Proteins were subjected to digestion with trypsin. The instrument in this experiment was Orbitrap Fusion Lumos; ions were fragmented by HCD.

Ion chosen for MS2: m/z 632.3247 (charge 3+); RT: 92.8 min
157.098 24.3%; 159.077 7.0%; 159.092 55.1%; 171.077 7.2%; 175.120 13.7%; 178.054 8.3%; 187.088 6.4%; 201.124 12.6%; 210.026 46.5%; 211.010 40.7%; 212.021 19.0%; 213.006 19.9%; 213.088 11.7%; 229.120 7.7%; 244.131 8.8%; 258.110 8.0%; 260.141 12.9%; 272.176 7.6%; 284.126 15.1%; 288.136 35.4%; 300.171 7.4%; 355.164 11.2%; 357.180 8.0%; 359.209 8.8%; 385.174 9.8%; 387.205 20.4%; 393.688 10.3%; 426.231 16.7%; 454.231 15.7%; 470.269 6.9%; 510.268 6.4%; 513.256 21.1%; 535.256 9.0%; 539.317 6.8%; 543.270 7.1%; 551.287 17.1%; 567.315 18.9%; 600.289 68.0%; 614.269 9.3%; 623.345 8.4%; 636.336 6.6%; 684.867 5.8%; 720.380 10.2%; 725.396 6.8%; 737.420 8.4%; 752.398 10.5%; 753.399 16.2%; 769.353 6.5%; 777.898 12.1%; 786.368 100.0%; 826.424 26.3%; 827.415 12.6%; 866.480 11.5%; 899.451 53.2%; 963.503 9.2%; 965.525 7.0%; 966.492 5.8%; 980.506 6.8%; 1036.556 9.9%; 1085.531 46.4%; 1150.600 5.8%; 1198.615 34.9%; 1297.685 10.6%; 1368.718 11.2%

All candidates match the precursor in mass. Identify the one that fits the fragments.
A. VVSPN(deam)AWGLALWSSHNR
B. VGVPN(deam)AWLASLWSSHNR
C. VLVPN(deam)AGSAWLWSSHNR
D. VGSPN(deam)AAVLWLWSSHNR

D, i.e. VGSPN(deam)AAVLWLWSSHNR. Matched fragment ions of the b and y series: 6 for A, 7 for B, 8 for C and 17 for D.

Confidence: near certain
Peak labels: 157.098 -> b2, 159.092 -> imm(W), 175.120 -> y1, 213.088 -> PN(deam) internal, 244.131 -> b3, 258.110 -> N(deam)AA internal, 272.176 -> LW-CO internal, 284.126 -> PN(deam)A internal, 300.171 -> LW internal, 355.164 -> PN(deam)AA internal, 357.180 -> N(deam)AAV internal, 385.174 -> y6-NH3 2+, 387.205 -> LWS internal, 393.688 -> y6 2+, 454.231 -> PN(deam)AAV internal, 513.256 -> y4, 543.270 -> y8 2+, 551.287 -> y14 3+, 567.315 -> PN(deam)AAVL internal, 600.289 -> y5, 684.867 -> y11 2+, 720.380 -> y12 2+, 777.898 -> y13 2+, 786.368 -> y6, 826.424 -> y14 2+, 899.451 -> y7, 1085.531 -> y8, 1198.615 -> y9, 1297.685 -> y10, 1368.718 -> y11